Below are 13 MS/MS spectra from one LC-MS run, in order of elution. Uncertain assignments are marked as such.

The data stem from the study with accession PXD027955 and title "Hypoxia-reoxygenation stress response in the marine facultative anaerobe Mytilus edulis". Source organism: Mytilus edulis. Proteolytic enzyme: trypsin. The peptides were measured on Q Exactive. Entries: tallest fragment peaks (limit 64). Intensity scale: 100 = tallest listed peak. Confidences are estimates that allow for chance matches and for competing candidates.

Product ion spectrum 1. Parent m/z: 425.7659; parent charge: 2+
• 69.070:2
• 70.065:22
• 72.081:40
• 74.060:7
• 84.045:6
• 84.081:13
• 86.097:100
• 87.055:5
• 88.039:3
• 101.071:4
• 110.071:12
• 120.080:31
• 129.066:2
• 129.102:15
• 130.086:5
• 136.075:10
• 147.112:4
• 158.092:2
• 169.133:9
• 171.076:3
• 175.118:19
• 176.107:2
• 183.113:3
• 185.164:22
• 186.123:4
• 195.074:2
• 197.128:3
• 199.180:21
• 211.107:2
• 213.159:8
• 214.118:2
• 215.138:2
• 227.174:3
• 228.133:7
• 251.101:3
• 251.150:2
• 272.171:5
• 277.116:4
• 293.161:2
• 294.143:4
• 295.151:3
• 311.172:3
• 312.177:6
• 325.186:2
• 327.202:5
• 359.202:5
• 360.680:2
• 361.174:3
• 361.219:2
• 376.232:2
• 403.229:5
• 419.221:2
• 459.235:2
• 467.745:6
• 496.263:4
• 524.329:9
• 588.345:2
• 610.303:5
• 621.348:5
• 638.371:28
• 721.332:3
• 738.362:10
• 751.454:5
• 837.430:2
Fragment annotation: 72.081 (imm V); 86.097 (imm L/I); 87.055 (imm N); 110.071 (imm H); 158.092 (y1-NH3); 175.118 (y1); 185.164 (a2); 186.123 (internal-NV-CO); 213.159 (b2); 214.118 (internal-NV); 228.133 (internal-LN); 251.150 (internal-LH); 295.151 (y2-NH3); 312.177 (y2); 327.202 (b3); 376.232 (y6 2+); 524.329 (y4); 621.348 (y5-NH3); 638.371 (y5); 751.454 (y6)
Ranked matches:
#1 VLNVLHR (0.65)
#2 other (0.35)

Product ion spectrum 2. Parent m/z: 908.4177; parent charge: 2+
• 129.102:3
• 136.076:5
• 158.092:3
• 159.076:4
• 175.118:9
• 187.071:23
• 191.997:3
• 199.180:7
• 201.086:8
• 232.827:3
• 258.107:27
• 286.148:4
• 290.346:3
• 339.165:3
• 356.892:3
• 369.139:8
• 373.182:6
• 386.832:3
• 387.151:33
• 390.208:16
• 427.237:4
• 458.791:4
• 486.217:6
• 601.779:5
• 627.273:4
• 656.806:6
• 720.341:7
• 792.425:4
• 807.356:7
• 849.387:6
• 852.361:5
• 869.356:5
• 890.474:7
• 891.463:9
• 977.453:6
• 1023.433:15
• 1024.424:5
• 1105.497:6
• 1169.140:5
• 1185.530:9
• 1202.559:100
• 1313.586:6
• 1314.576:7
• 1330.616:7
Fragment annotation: none made
Ranked matches: not identified

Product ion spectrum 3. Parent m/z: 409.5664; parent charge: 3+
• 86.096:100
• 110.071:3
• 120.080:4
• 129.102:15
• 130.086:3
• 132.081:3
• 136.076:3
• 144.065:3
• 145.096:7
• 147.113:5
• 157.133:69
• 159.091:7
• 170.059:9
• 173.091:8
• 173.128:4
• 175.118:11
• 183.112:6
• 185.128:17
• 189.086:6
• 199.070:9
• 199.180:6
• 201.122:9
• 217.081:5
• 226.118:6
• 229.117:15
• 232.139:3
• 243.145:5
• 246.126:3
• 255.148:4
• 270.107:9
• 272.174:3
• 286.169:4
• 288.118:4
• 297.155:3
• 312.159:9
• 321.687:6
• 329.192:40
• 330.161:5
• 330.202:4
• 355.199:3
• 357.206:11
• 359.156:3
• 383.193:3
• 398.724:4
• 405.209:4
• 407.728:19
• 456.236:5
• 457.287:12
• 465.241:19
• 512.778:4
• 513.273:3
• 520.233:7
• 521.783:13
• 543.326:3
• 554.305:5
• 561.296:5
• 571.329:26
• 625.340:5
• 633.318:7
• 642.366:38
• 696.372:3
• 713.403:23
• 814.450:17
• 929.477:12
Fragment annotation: 86.096 (imm L/I); 129.102 (y1-H2O); 130.086 (y1-NH3); 145.096 (internal-TA-CO); 147.113 (y1); 157.133 (a2); 173.091 (internal-TA); 185.128 (b2); 189.086 (internal-DT-CO); 199.070 (internal-DT-H2O); 201.122 (internal-LD-CO); 217.081 (internal-DT); 229.117 (internal-LD); 270.107 (internal-DTA-H2O); 286.169 (y5 2+); 288.118 (internal-DTA); 321.687 (y6 2+); 512.778 (y10-H2O 2+); 513.273 (y10-NH3 2+); 521.783 (y10 2+); 554.305 (y5-NH3); 571.329 (y5); 625.340 (y6-NH3); 642.366 (y6)
Ranked matches:
#1 ALALDTAGNPRK (0.55)
#2 ALLADTAGNPRK (0.10)
#3 other (0.35)
The order of two neighbouring residues is in doubt.

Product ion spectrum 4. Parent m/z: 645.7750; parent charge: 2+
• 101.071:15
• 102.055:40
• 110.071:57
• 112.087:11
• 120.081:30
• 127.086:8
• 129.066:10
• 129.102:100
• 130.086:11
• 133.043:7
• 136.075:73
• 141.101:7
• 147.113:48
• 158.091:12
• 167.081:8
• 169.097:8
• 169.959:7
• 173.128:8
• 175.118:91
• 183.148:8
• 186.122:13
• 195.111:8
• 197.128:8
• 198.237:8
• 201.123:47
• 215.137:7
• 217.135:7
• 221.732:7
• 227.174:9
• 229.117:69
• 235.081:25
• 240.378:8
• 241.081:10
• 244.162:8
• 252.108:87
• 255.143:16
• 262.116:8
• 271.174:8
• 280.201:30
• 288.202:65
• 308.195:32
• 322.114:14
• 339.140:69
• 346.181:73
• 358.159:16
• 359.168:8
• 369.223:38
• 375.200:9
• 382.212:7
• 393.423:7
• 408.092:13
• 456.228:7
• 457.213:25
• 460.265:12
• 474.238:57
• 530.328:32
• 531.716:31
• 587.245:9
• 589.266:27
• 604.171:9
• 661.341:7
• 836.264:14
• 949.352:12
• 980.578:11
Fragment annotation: none made
Ranked matches: not identified

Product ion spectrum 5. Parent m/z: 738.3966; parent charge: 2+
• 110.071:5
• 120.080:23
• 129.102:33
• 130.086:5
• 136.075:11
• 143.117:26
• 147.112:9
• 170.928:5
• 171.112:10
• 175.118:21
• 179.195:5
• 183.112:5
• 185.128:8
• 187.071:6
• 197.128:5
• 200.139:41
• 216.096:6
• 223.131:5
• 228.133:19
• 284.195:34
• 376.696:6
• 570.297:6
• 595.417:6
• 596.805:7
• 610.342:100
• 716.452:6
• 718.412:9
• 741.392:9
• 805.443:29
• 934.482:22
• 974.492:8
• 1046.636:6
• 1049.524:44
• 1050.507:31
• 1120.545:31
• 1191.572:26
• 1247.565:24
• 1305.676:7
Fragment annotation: none made
Ranked matches: unassigned

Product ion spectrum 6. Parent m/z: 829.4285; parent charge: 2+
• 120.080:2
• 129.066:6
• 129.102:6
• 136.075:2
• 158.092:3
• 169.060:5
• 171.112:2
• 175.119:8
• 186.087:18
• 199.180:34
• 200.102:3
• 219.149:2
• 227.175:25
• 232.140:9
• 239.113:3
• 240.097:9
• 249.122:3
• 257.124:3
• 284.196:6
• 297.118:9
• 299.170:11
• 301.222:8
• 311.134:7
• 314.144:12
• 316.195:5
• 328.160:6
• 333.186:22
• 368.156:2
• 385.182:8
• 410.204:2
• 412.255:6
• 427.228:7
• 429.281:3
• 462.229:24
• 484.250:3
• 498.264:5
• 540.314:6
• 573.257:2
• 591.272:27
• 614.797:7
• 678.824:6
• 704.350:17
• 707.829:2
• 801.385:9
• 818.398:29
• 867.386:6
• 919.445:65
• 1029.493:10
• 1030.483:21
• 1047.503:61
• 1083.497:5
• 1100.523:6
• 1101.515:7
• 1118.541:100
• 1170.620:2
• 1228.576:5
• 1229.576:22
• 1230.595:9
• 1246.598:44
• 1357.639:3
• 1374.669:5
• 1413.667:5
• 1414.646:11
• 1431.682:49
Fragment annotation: none made
Ranked matches: no confident match

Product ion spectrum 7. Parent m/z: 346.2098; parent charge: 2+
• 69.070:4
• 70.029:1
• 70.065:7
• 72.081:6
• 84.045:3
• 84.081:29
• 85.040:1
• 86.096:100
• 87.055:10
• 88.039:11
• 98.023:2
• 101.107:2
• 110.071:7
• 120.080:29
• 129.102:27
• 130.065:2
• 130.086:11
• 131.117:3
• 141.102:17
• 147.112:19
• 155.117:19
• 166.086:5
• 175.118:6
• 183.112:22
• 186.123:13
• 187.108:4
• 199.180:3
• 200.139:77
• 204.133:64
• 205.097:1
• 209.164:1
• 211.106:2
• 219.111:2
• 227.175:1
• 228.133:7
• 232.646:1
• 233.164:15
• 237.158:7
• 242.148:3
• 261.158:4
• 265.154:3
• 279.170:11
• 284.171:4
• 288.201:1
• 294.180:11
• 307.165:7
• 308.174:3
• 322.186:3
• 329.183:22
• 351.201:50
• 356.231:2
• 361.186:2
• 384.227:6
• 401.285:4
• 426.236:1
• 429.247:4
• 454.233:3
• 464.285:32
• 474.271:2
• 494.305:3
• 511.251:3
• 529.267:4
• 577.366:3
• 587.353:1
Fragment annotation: none made
Ranked matches: no confident match

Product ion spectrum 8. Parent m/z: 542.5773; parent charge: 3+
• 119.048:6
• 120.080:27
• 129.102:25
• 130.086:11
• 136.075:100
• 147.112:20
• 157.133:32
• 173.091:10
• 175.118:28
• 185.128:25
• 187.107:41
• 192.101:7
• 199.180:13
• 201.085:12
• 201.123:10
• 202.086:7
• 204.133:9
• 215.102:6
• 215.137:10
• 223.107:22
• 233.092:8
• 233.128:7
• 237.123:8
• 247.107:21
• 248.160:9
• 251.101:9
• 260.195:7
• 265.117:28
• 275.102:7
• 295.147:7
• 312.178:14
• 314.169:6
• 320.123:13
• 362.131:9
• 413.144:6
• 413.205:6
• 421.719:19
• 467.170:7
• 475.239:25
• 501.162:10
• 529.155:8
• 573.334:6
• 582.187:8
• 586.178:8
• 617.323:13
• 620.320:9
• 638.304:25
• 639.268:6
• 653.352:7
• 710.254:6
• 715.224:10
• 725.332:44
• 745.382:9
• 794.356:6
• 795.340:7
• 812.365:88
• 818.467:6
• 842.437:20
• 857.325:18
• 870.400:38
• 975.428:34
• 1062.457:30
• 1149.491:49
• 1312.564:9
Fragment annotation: none made
Ranked matches: none found

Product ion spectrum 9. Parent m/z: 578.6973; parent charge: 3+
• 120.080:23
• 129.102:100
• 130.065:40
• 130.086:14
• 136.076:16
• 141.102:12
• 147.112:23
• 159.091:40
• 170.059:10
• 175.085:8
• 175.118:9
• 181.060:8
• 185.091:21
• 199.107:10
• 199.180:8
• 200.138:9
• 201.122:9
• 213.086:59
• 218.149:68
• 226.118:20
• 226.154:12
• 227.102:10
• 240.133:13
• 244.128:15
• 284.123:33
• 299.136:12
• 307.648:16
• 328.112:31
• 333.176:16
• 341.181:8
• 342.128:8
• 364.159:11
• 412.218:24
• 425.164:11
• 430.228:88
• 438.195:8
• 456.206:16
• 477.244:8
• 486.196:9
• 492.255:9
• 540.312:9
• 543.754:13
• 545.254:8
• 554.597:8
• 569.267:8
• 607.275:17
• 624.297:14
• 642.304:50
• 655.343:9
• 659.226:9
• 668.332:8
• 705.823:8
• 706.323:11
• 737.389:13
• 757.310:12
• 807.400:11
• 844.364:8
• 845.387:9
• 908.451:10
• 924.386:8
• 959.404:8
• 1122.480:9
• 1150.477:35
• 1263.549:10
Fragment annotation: none made
Ranked matches: not identified

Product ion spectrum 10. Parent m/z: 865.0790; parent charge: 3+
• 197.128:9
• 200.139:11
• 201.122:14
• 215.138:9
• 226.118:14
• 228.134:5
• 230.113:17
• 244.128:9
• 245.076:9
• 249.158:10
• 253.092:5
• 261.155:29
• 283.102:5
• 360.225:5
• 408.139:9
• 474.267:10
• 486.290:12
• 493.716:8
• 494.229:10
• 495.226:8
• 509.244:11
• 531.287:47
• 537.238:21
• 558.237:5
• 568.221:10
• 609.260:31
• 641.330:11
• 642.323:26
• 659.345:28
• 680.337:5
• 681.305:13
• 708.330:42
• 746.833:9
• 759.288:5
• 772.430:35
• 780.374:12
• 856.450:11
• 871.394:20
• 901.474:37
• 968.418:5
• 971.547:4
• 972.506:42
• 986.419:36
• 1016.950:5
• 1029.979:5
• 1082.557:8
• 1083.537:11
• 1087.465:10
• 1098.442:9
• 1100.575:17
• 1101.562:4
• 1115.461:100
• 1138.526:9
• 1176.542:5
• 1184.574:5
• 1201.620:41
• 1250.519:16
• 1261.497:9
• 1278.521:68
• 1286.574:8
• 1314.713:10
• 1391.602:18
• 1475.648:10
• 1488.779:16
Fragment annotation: none made
Ranked matches: unknown

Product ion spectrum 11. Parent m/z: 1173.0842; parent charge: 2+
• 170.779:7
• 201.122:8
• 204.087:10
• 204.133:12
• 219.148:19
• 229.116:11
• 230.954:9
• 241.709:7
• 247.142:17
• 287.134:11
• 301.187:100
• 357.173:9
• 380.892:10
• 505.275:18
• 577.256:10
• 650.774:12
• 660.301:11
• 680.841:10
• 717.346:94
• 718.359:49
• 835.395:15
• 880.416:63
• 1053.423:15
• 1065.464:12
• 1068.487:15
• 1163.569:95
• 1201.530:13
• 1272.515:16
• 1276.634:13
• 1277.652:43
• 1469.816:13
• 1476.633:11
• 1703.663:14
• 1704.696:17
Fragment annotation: none made
Ranked matches: none found

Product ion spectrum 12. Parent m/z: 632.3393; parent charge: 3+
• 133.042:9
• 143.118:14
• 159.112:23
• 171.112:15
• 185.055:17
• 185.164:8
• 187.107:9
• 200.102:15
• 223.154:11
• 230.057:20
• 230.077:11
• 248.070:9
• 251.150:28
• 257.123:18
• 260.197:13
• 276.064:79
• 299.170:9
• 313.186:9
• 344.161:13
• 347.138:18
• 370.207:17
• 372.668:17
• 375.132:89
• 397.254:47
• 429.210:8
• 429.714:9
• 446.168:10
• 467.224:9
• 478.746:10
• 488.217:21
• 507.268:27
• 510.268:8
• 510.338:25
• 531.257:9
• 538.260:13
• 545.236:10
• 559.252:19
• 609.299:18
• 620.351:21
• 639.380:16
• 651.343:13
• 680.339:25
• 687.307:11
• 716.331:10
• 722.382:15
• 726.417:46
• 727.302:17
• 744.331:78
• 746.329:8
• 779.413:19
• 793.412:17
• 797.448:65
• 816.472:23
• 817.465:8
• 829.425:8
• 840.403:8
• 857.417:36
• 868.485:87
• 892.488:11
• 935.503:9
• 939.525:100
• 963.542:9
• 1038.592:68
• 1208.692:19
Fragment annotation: none made
Ranked matches: no reliable match

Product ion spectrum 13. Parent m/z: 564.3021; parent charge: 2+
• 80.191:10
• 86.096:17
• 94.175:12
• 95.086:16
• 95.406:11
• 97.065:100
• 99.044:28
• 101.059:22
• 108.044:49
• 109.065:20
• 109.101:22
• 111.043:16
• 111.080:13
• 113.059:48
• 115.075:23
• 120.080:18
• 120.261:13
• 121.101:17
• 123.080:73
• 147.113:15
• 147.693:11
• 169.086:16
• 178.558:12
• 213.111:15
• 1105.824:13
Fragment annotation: none made
Ranked matches: no confident match